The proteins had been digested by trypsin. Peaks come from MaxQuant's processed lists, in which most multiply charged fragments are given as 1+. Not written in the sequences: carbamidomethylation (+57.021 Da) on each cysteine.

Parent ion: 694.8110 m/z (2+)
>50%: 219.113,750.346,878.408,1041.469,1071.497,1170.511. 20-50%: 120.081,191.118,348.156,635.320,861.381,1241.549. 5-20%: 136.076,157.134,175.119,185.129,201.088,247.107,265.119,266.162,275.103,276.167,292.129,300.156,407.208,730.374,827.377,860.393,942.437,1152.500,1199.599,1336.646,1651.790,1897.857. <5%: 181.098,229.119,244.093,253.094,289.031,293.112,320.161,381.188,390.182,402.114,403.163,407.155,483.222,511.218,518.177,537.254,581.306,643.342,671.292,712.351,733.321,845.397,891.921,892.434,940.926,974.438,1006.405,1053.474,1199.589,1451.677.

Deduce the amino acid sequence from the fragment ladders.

Precursor record: m/z 694.8110 | charge 2+ | neutral mass 1387.607 Da.

y ions: C-terminus first, starting mass water plus a proton (19.018):
y1 175.119: +156.101 = R
y2 276.167: +101.048 = T
y3 407.208: +131.041 = M
y5 635.320: +228.112 = maybe D + L/I, or E + V, or M + P; order not shown
y6 750.346: +115.026 = D
y7 878.408: +128.062 = Q
y8 1041.469: +163.061 = Y
y9 1170.511: +129.042 = E
y10 1241.549: +71.038 = A
What remains between the final y ion and the whole peptide (MH+)? 147.07 = F

b ladder, read from the N-terminal end, beginning with a proton (1.007):
b2 219.113: +218.106 = maybe A + F; order not shown
b3 348.156: +129.043 = E
b4 511.218: +163.062 = Y

From these steps alone: FAEYQD(228.112 Da)MTR.

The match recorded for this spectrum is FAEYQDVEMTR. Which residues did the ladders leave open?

VE accounts for the 228.112 gap (calc. 228.111).
The peptide's calculated mass is 1387.608 Da.

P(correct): 99%
Fragment annotation:
120.08	imm. F
136.08	imm. Y
175.12	y1
191.12	a2
201.09	internal-AE
219.11	b2
229.12	internal-VE
244.09	internal-QD
265.12	internal-EY-28
275.10	internal-EY-18
276.17	y2
292.13	internal-YQ
293.11	internal-EY
320.16	a3
348.16	b3
390.18	y3-17
407.16	internal-YQD
407.21	y3
483.22	a4
511.22	b4
635.32	y5
733.32	y6-17
750.35	y6
860.39	y7-18
861.38	y7-17
878.41	y7
1041.47	y8
1152.50	y9-18
1170.51	y9
1241.55	y10